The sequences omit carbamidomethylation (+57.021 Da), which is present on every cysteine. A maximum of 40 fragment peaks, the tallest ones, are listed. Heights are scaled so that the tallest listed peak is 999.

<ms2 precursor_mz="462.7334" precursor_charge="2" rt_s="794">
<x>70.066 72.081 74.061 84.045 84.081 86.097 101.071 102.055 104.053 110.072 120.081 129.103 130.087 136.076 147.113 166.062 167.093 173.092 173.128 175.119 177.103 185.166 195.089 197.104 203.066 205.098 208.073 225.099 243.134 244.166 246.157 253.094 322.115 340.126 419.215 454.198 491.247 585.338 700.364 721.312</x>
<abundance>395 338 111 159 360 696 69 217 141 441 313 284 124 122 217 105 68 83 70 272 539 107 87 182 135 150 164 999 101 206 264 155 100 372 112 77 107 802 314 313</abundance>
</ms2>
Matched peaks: y1 +R (175.12) | y2 +A (246.16) | y5 +PIE (585.34) | y6 +D (700.36) | y7 2+ +H (419.22) | b2 +SH (225.10) | b3 +D (340.13) | b3-H2O (322.12) | a2 (197.10) | internal IE (243.13) | internal HD (253.09) | immonium P (70.07) | immonium E-H2O (84.05) | immonium L/I (86.10) | immonium E (102.06) | immonium H (110.07)
Peptide: SHDPIEAR - 99%
PTMs: none
Mass error: +6.6 ppm
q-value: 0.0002
From protein: Ankyrin-2 (Ank2, Q8C8R3)
Observed mass: 923.452 Da
Residues whose order the peaks leave open: P4-E6

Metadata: Organism(s): Mus musculus. Experimental condition: material: brain tryptic digest; dose: 100 ng peptide injected. Digestion enzyme: trypsin. Precursors were fragmented using HCD; instrument: Q Exactive.